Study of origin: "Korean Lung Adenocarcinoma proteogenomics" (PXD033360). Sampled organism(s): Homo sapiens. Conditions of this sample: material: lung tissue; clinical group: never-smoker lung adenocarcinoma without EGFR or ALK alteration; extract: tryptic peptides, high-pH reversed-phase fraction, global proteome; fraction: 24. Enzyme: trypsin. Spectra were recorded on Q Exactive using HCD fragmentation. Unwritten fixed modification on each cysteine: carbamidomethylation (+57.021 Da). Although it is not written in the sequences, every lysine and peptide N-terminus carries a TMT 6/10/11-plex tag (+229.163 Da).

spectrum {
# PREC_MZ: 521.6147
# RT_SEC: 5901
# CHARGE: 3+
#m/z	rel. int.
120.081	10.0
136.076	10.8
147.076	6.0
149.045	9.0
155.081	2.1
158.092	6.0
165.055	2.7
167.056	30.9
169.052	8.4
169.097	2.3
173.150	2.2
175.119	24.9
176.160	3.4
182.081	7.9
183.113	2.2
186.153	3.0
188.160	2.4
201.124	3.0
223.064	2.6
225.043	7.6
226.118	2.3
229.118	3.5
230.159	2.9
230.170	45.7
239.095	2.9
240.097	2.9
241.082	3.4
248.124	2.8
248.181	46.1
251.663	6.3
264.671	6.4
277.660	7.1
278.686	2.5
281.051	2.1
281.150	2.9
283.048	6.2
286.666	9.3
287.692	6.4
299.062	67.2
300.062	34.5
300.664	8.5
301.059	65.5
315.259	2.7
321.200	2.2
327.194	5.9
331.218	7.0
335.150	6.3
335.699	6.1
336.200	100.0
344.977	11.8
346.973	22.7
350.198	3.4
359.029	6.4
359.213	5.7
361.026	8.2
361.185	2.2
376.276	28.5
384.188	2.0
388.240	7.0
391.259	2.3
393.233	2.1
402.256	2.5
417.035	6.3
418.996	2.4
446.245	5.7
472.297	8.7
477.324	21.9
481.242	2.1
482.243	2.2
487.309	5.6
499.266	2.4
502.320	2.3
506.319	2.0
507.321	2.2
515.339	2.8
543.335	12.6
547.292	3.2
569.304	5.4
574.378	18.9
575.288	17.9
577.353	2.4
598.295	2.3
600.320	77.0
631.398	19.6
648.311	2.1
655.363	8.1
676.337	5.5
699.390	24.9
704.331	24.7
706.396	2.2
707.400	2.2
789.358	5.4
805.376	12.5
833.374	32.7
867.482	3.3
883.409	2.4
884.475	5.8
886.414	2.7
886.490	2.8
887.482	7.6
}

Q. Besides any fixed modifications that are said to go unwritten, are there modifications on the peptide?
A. No modification to report.

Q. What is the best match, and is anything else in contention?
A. ESEEEVGPTK (prob. 0.99)

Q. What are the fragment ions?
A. 230.170 -> whole tag | 833.374 -> b5 | 376.276 -> y1 | 704.331 -> b4 | 477.324 -> y2 | 631.398 -> y4 | 574.378 -> y3 | 575.288 -> b3 | 805.376 -> a5 | 331.218 -> a1 | 287.692 -> y3²⁺ | 446.245 -> b2 | 359.213 -> b1 | 676.337 -> a4 | 547.292 -> a3 | 230.159 -> y2-H2O²⁺ | 278.686 -> y3-H2O²⁺

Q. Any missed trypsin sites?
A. No.

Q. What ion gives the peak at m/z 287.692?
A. The ion y3²⁺ accounts for m/z 287.692: the last 3 residues (PTK), charge 2+.

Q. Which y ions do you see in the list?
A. y1, y2, y3 and y4.